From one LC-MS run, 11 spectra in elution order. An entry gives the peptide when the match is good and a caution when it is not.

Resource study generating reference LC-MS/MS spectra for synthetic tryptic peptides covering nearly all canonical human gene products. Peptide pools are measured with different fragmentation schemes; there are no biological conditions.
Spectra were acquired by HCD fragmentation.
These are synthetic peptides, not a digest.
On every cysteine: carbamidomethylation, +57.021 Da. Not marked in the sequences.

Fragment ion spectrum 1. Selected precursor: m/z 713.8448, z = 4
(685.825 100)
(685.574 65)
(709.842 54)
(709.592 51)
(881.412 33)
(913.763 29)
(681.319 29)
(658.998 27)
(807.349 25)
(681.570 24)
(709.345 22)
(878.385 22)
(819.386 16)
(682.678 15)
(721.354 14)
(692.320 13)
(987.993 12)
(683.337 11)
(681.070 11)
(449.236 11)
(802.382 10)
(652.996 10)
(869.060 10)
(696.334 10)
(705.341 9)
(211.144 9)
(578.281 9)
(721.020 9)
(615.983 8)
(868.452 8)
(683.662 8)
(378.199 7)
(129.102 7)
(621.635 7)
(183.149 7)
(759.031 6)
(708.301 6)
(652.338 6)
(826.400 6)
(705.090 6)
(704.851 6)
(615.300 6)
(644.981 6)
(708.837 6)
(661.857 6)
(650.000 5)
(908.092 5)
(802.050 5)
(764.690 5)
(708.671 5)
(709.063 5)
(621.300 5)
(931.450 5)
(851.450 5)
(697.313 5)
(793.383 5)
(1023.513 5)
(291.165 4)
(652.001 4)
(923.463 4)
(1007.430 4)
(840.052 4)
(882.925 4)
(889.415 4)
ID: IPWSLASHGHTRGSLTGSEADNEASSGK
P(correct): 90%
Calculated monoisotopic mass: 2851.3485 Da
Cleavages seen: 12 of 27
Neutral mass: 2851.350 Da
Labelled peaks: y1-H2O 129.102, a2 183.149, b2 211.144, y3 291.165, y4 378.199, y5 449.236, y6 578.281, b18^3 615.983, b19^3 658.998, b20^3 682.678, y27^4 685.574, y27^4 13C 685.825, y7 692.320, precursor-H2O^4 709.345, precursor-NH3^4 709.592, precursor-NH3^4 13C 709.842, b21^3 721.020, b21^3 13C 721.354, b22^3 759.031, b23^3 802.050, b23^3 13C 802.382, y8 807.349, y25^3 819.386, b16^2 851.450, y9 878.385, y26^3 881.412, y27^3 913.763, b19^2 987.993, y10 1007.430, b20^2 1023.513

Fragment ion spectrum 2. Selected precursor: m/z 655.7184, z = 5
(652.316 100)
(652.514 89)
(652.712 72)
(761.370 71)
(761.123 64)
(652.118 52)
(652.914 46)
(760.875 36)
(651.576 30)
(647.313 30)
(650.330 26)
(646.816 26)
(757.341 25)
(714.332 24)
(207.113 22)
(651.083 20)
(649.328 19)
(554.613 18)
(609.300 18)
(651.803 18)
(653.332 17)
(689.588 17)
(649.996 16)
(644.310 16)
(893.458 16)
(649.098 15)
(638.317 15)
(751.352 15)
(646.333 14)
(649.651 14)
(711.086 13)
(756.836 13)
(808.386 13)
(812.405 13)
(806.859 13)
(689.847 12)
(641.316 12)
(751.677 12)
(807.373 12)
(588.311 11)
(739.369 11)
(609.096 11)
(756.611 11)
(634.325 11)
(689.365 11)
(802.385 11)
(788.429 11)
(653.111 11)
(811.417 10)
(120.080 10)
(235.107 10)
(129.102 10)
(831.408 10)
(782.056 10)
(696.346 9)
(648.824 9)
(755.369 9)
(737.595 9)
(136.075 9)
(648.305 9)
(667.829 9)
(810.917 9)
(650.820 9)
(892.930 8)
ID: SFSLKCGLIQHQLIHSGARPFECDECGK
P(correct): 60%
Neutral mass: 3273.556 Da
Labelled peaks: imm F 120.080, y1-H2O 129.102, a2 207.113, b2 235.107, b15^3 588.311, precursor-H2O^5 652.118, precursor-NH3^5 652.316, precursor-NH3^5 13C 652.514, precursor-NH3^5 13C2 652.712, precursor-NH3^5 13C3 652.914, y18^3 714.332, b8 893.458

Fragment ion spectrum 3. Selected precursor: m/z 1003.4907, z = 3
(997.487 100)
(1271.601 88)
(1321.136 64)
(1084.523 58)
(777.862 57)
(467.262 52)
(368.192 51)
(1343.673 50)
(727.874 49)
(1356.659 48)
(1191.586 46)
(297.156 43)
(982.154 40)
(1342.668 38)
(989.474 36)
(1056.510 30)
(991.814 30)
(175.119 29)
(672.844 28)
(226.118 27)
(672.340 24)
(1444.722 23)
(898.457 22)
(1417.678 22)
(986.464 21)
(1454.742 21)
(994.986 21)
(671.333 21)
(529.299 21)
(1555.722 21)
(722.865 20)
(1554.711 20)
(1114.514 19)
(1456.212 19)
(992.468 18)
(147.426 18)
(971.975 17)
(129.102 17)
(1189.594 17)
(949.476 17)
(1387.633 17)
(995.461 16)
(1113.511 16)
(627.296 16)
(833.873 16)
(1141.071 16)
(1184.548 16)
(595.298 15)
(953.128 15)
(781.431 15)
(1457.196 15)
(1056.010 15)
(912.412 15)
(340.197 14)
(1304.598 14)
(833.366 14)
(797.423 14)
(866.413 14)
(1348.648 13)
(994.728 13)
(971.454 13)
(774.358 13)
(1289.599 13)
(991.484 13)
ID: PGAAAVCTLGGTREIPLCAGCDQHILDR
P(correct): 99%
Calculated monoisotopic mass: 3007.4426 Da
Cleavages seen: 16 of 27
Neutral mass: 3007.450 Da
Labelled peaks: y1 175.119, b3 226.118, b4 297.156, a5 340.197, b5 368.192, b6 467.262, b7 627.296, b14^2 671.333, b15^2 727.874, y13^2 777.862, y6 781.431, precursor-H2O^3 997.487, y18^2 1056.010, b12 1056.510, y19^2 1084.523, y9 1113.511, b22^2 1114.514, y20^2 1141.071, y10 1184.548, y21^2 1191.586, y22^2 1271.601, y23^2 1321.136, y24^2 1356.659, b27^2 1417.678, b15 1454.742, y27^2 1456.212, y13 1554.711, y13 13C 1555.722

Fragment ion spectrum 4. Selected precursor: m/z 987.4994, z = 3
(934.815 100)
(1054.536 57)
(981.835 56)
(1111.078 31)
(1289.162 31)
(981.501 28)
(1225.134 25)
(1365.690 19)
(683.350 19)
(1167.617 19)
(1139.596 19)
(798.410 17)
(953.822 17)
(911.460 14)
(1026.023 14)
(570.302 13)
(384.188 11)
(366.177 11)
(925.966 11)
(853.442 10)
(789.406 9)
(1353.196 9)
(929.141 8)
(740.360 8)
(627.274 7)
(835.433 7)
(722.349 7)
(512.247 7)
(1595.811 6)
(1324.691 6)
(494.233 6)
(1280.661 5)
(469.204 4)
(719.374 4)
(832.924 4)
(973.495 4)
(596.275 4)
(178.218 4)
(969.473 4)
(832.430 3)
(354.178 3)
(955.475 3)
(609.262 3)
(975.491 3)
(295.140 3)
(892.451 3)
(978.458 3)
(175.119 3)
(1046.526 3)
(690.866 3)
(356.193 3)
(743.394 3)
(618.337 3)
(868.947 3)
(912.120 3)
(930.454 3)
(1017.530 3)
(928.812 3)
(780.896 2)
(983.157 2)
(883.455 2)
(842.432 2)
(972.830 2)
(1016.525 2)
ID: TGPGAQDLLGSINRSQPEPLSSHSGLWR
P(correct): 90%
Calculated monoisotopic mass: 2959.4900 Da
Cleavages seen: 19 of 27
Neutral mass: 2959.476 Da
Labelled peaks: y1 175.119, b4-H2O 295.140, int PGAQ 354.178, a5 356.193, b5-H2O 366.177, b5 384.188, int PGAQD 469.204, b6-H2O 494.233, b6 512.247, y10^2 570.302, b7-H2O 609.262, y5 618.337, b7 627.274, y12^2 683.350, b14^2 690.866, b8-H2O 722.349, b8 740.360, b16-H2O^2 789.406, b16^2 798.410, b9-H2O 835.433, y7 842.432, b9 853.442, y15^2 868.947, b10-H2O 892.451, b18^2 911.460, y16^2 925.966, y26^3 934.815, y27^3 953.822, y17-H2O^2 973.495, precursor-H2O^3 981.501, precursor-NH3^3 981.835, b20^2 1016.525, y18^2 1026.023, y19^2 1054.536, y20^2 1111.078, y10 1139.596, y21^2 1167.617, y22^2 1225.134, y23^2 1289.162, y24^2 1324.691, y25^2 1353.196, y12 1365.690, b16 1595.811

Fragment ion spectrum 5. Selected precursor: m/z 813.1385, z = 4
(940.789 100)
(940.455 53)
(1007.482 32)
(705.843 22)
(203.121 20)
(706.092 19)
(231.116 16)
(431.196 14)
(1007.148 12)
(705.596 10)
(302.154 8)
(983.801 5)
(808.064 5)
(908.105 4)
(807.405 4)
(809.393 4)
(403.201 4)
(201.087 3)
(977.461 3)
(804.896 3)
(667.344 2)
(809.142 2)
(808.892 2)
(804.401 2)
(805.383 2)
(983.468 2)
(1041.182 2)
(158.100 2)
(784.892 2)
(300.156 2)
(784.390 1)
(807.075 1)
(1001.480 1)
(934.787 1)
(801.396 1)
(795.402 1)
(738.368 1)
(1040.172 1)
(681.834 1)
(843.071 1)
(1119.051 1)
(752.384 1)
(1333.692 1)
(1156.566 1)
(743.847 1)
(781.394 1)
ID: MVAEPPVICSHFAQDFSPEQNIKDSFQK
P(correct): 90%
Calculated monoisotopic mass: 3248.5271 Da
Cleavages seen: 7 of 27
Neutral mass: 3248.525 Da
Labelled peaks: int AE 201.087, a2 203.121, b2 231.116, int VAE 300.156, b3 302.154, a4 403.201, b4 431.196, y11^2 667.344, y13^2 784.390, y13^2 13C 784.892, y23^3 908.105, y24^3 940.455, y24^3 13C 940.789, y25^3 983.468, y25^3 13C 983.801, y26^3 1007.148, y26^3 13C 1007.482, y27^3 1040.172

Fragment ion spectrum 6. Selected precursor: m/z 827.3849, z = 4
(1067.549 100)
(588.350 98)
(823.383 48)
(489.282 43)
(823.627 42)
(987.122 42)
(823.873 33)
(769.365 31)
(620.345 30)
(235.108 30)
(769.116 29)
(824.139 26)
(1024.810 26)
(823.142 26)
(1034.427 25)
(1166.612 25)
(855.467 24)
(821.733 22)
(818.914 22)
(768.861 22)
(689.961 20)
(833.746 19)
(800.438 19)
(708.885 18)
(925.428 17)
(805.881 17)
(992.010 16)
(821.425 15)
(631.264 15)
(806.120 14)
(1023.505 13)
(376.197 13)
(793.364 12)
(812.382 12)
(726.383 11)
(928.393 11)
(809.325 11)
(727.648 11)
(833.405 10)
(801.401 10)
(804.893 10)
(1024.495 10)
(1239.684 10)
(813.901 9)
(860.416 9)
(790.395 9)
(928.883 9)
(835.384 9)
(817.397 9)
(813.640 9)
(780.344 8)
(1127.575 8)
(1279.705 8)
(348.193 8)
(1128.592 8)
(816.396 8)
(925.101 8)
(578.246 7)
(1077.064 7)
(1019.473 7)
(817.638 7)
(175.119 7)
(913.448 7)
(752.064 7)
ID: SFLGENRPPKLPDNFAFDVSHECAWGCR
P(correct): 90%
Calculated monoisotopic mass: 3305.5135 Da
Cleavages seen: 11 of 27
Neutral mass: 3305.510 Da
Labelled peaks: y1 175.119, b2 235.108, b3 348.193, y4 578.246, b11^2 620.345, y10^2 631.264, y17^3 689.961, b13^2 726.383, y18^3 727.648, y26^4 768.861, y26^4 13C 769.116, y26^4 13C2 769.365, b21^3 790.395, y6 809.325, precursor-NH3^4 823.142, b22^3 833.405, b22^3 13C 833.746, y23^3 925.101, y23^3 13C 925.428, y15^2 928.393, y25^3 987.122, b18^2 1023.505, y26^3 1024.810, y17^2 1034.427, b11 1239.684

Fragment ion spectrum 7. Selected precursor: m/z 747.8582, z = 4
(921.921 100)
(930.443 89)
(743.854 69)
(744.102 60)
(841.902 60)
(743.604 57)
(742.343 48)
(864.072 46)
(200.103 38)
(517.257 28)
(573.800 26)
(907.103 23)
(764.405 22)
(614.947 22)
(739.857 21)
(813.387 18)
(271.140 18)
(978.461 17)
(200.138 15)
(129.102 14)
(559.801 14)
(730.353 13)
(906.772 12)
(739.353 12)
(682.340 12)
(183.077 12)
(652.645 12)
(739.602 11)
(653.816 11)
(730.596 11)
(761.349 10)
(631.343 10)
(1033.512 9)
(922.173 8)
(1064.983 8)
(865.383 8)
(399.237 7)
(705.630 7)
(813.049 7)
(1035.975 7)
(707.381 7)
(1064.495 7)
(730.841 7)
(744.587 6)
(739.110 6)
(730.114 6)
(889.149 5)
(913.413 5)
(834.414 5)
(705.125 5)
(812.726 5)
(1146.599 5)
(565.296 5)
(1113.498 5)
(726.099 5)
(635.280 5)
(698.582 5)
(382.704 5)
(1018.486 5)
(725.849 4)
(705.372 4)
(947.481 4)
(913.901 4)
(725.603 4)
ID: AQAKPGPGGPGDICGFDSMDSALEWLRR
P(correct): 90%
Calculated monoisotopic mass: 2987.4018 Da
Cleavages seen: 12 of 27
Neutral mass: 2987.404 Da
Labelled peaks: b2-NH3 183.077, b2 200.103, int AK 200.138, b3 271.140, b9^2 382.704, b4 399.237, b12^2 517.257, b13^2 573.800, y15^3 614.947, y16^3 652.645, b14^2 653.816, y11^2 682.340, b8 707.381, y12^2 739.857, y19^3 742.343, precursor-NH3^4 743.604, precursor-NH3^4 13C 743.854, precursor-NH3^4 13C2 744.102, y20^3 761.349, b9 764.405, y14^2 841.902, y24^3 864.072, y25^3 906.772, y25^3 13C 907.103, b19-H2O^2 913.413, b19-NH3^2 913.901, y15^2 921.921, y26^3 930.443, y16^2 978.461, b12 1033.512, y17^2 1035.975, y18^2 1064.495, b13 1146.599

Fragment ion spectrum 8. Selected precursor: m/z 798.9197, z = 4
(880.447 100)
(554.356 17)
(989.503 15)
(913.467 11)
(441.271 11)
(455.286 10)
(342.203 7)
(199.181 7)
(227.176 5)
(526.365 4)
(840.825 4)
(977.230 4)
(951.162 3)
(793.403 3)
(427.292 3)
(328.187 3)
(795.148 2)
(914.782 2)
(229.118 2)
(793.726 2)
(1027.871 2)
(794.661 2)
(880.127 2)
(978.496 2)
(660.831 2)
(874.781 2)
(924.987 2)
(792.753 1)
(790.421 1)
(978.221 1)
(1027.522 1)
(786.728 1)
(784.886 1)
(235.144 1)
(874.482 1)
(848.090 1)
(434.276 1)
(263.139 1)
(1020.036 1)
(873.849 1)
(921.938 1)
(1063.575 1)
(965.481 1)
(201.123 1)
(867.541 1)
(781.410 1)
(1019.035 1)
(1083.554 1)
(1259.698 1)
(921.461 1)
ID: IIDLVPWDDGSTHVYASPAILLPMERQR
P(correct): 60%
Neutral mass: 3191.650 Da
Labelled peaks: a2 199.181, int ID-CO 201.123, b2 227.176, int ID 229.118, int VY-CO 235.144, int VY 263.139, int DLV 328.187, b3 342.203, a4 427.292, y3-H2O 441.271, b4 455.286, a5 526.365, b5 554.356, precursor-NH3^4 794.661, y22^3 848.090, y23^3 880.447, y24^3 913.467, y25^3 951.162, y26^3 989.503, y19^2 1063.575

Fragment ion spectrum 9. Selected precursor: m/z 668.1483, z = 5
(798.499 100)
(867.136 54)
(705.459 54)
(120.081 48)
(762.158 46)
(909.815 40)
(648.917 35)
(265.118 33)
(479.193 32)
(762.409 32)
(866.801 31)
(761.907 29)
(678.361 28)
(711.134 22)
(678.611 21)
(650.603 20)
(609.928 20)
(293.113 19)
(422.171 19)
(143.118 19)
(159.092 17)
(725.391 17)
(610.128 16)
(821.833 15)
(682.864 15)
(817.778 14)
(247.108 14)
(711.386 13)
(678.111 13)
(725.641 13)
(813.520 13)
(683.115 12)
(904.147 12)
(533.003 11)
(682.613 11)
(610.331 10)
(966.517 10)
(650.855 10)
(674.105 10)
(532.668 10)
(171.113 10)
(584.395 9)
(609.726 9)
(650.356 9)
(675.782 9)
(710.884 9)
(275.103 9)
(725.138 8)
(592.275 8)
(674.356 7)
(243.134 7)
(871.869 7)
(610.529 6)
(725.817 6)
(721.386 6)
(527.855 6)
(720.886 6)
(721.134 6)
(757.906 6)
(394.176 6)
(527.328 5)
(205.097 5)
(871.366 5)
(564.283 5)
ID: EYFGLEFCSHSGNNVWLELLKPITKQVK
P(correct): 90%
Calculated monoisotopic mass: 3335.7013 Da
Cleavages seen: 12 of 27
Neutral mass: 3335.705 Da
Labelled peaks: imm F 120.081, int GL-CO 143.118, imm W 159.092, int GL 171.113, int FG 205.097, int LE 243.134, a2 265.118, b2-H2O 275.103, b2 293.113, b3-H2O 422.171, b4-H2O 479.193, y9^2 527.855, y13^3 532.668, y13^3 13C 533.003, y10^2 584.395, b5-H2O 592.275, y26^5 609.726, y26^5 13C 609.928, y26^5 13C2 610.128, y26^5 13C3 610.331, y11^2 648.917, y12^2 705.459, y13^2 798.499, y7 813.520, y21^3 817.778, b14^2 821.833, y22^3 866.801, y22^3 13C 867.136, b15^2 871.366, b15^2 13C 871.869, y23^3 909.815, y25^3 966.517

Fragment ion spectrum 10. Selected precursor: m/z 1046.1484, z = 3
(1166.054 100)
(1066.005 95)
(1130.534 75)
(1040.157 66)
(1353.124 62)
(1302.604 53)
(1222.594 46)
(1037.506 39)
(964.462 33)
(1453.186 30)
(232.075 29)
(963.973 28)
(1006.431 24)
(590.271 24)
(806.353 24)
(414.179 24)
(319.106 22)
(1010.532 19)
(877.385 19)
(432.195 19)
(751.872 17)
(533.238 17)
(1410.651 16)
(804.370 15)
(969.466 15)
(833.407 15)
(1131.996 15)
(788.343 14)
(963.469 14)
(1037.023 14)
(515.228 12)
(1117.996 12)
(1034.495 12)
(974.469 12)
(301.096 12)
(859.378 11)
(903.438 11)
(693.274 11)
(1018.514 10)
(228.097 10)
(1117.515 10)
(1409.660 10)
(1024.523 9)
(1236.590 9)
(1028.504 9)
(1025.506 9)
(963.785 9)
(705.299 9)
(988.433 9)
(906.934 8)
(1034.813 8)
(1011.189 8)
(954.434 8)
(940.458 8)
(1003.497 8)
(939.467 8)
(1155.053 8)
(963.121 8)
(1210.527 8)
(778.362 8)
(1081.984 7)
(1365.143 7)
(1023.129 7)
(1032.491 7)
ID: ACSLTCLAEGFNFYTERAAAVVDGTPCR
P(correct): 99%
Calculated monoisotopic mass: 3135.4212 Da
Cleavages seen: 20 of 27
Neutral mass: 3135.423 Da
Labelled peaks: b2 232.075, b3-H2O 301.096, b3 319.106, b4-H2O 414.179, b4 432.195, b5-H2O 515.228, b5 533.238, y5 590.271, b6 693.274, y6 705.299, y14^2 751.872, a7 778.362, b7-H2O 788.343, y7 804.370, b7 806.353, y15^2 833.407, b8-H2O 859.378, b8 877.385, y8 903.438, y16^2 906.934, y17^2 963.973, y9 974.469, b9-H2O 988.433, b9 1006.431, y18-H2O^2 1028.504, y18^2 1037.506, precursor-H2O^3 1040.157, y19^2 1066.005, b19^2 1081.984, b20^2 1117.515, y20^2 1130.534, y21^2 1166.054, b11 1210.527, y22^2 1222.594, b24^2 1302.604, b25^2 1353.124, y25^2 1409.660, y26^2 1453.186

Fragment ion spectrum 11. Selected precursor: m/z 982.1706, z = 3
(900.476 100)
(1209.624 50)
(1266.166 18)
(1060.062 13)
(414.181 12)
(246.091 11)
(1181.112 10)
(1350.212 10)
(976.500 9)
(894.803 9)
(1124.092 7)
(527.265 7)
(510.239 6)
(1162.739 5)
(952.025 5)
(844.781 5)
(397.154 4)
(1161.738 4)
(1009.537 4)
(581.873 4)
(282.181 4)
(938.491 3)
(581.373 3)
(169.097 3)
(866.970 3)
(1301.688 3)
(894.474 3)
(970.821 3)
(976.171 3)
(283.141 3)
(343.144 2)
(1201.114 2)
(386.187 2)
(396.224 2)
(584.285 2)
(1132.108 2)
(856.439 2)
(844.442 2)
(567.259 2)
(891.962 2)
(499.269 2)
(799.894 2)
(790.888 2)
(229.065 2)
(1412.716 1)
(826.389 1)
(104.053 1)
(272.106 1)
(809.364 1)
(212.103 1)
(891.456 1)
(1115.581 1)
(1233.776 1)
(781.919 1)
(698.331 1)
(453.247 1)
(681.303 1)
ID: MNPALGNQTDVAGLFLANSSEALERAVR
P(correct): 90%
Calculated monoisotopic mass: 2943.4873 Da
Cleavages seen: 12 of 27
Neutral mass: 2943.490 Da
Labelled peaks: imm M 104.053, int PA 169.097, int NP 212.103, b2-NH3 229.065, b2 246.091, int PAL 282.181, int NPA 283.141, b3 343.144, a4 386.187, int NPAL 396.224, b4-NH3 397.154, b4 414.181, int PALGN 453.247, a5 499.269, b5-NH3 510.239, b5 527.265, b6-NH3 567.259, b6 584.285, b7-NH3 681.303, b7 698.331, y14^2 781.919, b8-NH3 809.364, b8 826.389, y16^2 866.970, y26^3 900.476, y27^3 938.491, y18^2 952.025, precursor-H2O^3 976.171, precursor-NH3^3 976.500, y19^2 1009.537, y20^2 1060.062, y21-NH3^2 1115.581, y21^2 1124.092, y22^2 1181.112, y23-NH3^2 1201.114, y23^2 1209.624, y24^2 1266.166, y25^2 1301.688, y26^2 1350.212